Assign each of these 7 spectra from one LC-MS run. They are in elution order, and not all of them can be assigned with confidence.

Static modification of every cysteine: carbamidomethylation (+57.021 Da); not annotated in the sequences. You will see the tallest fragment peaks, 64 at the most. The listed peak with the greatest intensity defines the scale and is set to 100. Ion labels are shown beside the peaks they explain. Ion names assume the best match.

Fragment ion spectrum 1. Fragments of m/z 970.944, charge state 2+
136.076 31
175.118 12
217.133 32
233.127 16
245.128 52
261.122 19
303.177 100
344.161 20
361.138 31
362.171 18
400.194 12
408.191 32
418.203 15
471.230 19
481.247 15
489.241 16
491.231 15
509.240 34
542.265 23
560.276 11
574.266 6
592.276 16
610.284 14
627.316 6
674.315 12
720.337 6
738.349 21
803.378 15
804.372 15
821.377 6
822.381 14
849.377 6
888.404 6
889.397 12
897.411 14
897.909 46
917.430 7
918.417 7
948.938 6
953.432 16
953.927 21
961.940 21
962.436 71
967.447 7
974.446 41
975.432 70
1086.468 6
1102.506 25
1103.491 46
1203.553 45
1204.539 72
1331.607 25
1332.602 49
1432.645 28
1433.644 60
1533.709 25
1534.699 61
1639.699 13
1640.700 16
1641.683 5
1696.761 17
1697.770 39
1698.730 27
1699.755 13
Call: unassigned

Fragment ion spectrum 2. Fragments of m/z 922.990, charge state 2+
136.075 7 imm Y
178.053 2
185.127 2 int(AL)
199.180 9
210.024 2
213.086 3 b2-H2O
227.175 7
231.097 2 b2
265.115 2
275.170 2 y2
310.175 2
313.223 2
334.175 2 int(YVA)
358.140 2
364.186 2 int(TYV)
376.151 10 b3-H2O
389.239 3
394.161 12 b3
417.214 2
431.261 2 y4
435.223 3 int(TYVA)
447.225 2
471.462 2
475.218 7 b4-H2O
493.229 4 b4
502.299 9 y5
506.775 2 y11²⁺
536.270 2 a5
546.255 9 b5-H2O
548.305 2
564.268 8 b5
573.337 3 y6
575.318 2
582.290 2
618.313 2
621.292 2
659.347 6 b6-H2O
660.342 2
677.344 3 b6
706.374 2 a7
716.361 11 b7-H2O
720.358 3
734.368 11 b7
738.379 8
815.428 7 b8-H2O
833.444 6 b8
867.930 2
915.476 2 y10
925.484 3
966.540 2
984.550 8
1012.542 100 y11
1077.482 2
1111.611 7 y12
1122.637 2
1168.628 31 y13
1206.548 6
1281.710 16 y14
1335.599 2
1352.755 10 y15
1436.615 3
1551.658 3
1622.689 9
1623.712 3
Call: ETYVALGVPGAS[Formyl]VAAGVQK
Est. probability: 85%
Alternatives: anything else (15%)
Elemental formula: C82H133N21O27; Organism: Synechocystis sp.

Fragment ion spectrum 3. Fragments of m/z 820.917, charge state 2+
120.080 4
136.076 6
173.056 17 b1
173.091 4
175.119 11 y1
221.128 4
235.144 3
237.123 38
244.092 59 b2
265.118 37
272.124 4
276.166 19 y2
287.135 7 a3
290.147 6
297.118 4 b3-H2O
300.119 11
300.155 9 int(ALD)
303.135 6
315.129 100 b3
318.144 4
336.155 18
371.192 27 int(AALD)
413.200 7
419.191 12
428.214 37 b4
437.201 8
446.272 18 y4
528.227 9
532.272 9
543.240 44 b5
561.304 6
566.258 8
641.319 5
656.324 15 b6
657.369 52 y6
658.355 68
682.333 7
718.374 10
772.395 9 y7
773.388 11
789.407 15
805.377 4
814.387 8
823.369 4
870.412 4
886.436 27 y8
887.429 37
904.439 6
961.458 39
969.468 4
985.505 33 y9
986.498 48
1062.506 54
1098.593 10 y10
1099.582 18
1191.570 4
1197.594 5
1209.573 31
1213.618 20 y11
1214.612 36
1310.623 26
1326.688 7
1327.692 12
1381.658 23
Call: [Carbamyl]-EAALDIVNDPNGITR
Est. probability: 90%
Elemental formula: C68H113N21O26; Organism: Synechocystis sp.

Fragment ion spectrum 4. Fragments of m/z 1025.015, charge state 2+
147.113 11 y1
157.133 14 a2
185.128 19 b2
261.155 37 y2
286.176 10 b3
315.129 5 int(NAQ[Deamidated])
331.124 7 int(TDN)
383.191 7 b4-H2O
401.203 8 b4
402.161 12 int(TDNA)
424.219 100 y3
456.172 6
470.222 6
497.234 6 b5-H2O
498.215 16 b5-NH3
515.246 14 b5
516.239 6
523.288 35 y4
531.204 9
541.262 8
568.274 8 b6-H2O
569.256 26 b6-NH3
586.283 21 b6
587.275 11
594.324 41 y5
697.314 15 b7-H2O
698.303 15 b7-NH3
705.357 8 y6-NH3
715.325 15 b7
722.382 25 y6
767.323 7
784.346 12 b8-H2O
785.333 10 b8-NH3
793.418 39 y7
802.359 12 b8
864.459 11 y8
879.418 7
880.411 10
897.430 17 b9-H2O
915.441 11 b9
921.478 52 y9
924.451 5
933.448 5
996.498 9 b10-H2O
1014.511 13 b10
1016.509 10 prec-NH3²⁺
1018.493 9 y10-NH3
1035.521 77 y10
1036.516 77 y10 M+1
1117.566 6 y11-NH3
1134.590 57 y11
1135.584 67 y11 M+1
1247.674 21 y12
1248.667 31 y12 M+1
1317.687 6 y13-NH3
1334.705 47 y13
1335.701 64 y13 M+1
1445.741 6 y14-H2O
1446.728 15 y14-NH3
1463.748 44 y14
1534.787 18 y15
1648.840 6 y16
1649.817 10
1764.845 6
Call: ALTDNAQ[Deamidated]SLVNGAAQAVYNK
Est. probability: 99%
Elemental formula: C87H141N25O32; Organism: Synechocystis sp.

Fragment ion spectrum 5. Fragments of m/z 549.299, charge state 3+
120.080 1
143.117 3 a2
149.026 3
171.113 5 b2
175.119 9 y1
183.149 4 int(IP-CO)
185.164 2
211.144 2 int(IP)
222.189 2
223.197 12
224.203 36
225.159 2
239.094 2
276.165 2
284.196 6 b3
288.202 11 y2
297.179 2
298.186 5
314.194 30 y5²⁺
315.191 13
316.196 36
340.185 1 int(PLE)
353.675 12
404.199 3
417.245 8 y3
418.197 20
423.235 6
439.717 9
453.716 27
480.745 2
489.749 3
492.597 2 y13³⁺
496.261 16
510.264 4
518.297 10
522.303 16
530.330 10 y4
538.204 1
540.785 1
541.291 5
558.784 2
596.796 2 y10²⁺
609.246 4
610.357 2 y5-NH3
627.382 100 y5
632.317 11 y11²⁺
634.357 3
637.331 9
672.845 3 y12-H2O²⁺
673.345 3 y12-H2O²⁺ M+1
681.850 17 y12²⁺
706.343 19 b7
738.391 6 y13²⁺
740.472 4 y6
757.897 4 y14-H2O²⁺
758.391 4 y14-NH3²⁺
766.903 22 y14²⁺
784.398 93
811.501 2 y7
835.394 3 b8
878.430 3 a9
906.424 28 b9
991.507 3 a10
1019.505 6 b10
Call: LGIVAVDEAIPLELR with a calcium ion in place of two protons (+37.947 Da); the site is not settled
Est. probability: 90%
Organism: Synechocystis sp.

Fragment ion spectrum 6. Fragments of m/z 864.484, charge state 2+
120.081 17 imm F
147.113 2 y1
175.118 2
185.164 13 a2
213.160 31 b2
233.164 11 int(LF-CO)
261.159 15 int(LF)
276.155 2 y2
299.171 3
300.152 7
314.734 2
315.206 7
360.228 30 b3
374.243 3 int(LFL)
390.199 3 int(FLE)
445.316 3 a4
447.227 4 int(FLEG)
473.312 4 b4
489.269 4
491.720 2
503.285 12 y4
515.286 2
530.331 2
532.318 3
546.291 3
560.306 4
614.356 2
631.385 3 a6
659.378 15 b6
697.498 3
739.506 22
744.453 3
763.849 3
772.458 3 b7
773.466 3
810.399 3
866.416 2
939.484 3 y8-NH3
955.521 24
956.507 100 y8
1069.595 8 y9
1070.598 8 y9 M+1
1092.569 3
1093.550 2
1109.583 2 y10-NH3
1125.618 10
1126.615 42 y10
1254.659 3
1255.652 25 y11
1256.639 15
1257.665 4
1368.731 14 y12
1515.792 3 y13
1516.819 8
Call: VLFLEGLPNLQ[Deamidated]NLEK
Est. probability: 55%
Alternatives: VLFLEGLPN[Deamidated]LQNLEK (35%)
Organism: Synechocystis sp.

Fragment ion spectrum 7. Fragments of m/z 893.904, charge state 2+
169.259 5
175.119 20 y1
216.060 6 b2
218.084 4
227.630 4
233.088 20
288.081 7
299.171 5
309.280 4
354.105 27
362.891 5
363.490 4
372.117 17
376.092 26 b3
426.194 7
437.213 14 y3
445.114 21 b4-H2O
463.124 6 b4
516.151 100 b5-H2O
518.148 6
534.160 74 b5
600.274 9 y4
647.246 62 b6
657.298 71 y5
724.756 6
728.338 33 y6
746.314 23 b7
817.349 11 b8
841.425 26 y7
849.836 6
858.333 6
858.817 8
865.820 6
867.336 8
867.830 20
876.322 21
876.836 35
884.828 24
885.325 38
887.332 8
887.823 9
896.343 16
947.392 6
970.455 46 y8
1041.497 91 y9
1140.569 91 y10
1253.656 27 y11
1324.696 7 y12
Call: [Carbamyl]-GDCSAIVAEIAGYFDR
Est. probability: 90%
Elemental formula: C76H115N21O27S; Organism: Synechocystis sp.

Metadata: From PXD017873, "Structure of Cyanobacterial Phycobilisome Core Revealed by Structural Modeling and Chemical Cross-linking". The analysed material came from Synechocystis sp. PCC 6803 substr. GT-S. Enzyme: trypsin. Instrument: Q Exactive HF.